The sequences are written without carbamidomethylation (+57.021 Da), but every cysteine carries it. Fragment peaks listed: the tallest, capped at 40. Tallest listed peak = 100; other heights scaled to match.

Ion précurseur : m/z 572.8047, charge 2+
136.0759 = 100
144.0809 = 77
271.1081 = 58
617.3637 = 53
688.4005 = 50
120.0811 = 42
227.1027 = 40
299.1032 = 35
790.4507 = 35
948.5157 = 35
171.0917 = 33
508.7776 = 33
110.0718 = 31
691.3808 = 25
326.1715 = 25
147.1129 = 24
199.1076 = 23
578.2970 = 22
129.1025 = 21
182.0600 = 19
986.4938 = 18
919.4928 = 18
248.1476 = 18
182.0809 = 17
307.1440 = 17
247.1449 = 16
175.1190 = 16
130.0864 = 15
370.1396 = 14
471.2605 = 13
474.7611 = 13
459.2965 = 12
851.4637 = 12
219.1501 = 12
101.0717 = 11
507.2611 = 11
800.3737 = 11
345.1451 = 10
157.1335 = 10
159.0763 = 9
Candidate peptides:
1) GAPEVIASLCK (99%)
Modifications: only the fixed ones | Monoisotopic mass: 1143.5958 Da | Precursor mass error: -0.8 ppm | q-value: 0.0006
Interpreted peaks:
136.0759 = 100 ?
144.0809 = 77 ?
271.1081 = 58 ?
617.3637 = 53 ?
688.4005 = 50 ?
120.0811 = 42 ?
227.1027 = 40 ?
299.1032 = 35 ?
790.4507 = 35 y7+
948.5157 = 35 ?
171.0917 = 33 ?
508.7776 = 33 y9++
110.0718 = 31 ?
691.3808 = 25 y6+
326.1715 = 25 internal PEV
147.1129 = 24 y1+
199.1076 = 23 ?
578.2970 = 22 y5+
129.1025 = 21 y1-H2O+
182.0600 = 19 ?
986.4938 = 18 ?
919.4928 = 18 y8+
248.1476 = 18 ?
182.0809 = 17 ?
307.1440 = 17 y2+
247.1449 = 16 ?
175.1190 = 16 ?
130.0864 = 15 y1-NH3+
370.1396 = 14 ?
471.2605 = 13 ?
474.7611 = 13 ?
459.2965 = 12 ?
851.4637 = 12 ?
219.1501 = 12 ?
101.0717 = 11 a2+
507.2611 = 11 y4+
800.3737 = 11 ?
345.1451 = 10 ?
157.1335 = 10 ?
159.0763 = 9 ?

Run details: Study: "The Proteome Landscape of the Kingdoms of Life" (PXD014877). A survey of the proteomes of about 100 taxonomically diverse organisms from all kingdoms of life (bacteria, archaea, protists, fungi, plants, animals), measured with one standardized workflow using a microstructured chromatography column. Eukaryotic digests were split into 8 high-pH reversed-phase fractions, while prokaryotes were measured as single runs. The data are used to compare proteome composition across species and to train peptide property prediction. Recorded for this sample: organism: Gallus gallus; fraction: high-pH fraction 7. The proteins had been digested by trypsin. Mass spectrometer: Q Exactive. Fragmentation method: HCD.